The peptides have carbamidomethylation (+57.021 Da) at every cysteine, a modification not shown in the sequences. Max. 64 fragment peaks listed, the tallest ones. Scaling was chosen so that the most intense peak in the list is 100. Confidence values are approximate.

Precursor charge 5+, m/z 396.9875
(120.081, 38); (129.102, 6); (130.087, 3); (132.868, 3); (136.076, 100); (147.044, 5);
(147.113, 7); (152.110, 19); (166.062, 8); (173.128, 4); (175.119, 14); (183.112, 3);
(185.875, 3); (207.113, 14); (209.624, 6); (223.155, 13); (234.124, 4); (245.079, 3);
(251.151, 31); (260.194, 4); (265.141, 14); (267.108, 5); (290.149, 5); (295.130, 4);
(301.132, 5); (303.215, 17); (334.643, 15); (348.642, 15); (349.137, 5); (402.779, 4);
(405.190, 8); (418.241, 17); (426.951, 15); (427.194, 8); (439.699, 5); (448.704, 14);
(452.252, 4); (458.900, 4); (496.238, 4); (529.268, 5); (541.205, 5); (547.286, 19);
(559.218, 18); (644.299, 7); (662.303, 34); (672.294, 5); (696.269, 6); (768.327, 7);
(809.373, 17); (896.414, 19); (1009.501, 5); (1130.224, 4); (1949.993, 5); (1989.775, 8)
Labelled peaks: y1 147.113, y2 303.215, y2++ 152.110, y3 418.241, y3++ 209.624, y4 547.286, y5 662.303, y6 809.373, y6++ 405.190, y7 896.414, y7++ 448.704, y8 1009.501, b5 672.294, y1-H2O 129.102, y1-NH3 130.087, y4-H2O 529.268, y4-H2O++ 265.141, y5-H2O 644.299, y7-H2O++ 439.699, y8-H2O++ 496.238, int. LH-CO 223.155, int. DE 245.079, int. LH 251.151, int. HE 267.108, int. YH 301.132, int. HEEY 559.218, F immonium 120.081, Y immonium 136.076
Candidate sequences:
- YLHEEYHLSFDEDRK (confidence 99%)
Modifications: none
Chemical formula: C89H125N23O29
Monoisotopic mass: 1979.9014 Da
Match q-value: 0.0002
Protein match: procollagen-lysine 5-dioxygenase (LOC113495745, A0A7E5VQ53)
Organism: Trichoplusia ni
Measured neutral mass: 1979.901 Da

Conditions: The study's record names Spodoptera frugiperda and Trichoplusia ni. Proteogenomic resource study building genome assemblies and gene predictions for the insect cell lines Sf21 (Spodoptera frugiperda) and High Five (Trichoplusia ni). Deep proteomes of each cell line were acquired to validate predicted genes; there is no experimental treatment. Sample details: strain: High Five; material: cells; extract: tryptic peptides, high pH reversed-phase prefractionated; method: MaxQuant Andromeda peak list, HCD FTMS. enzyme=trypsin. Fragment m/z values are singly charged equivalents where a charge could be assigned, and as recorded otherwise.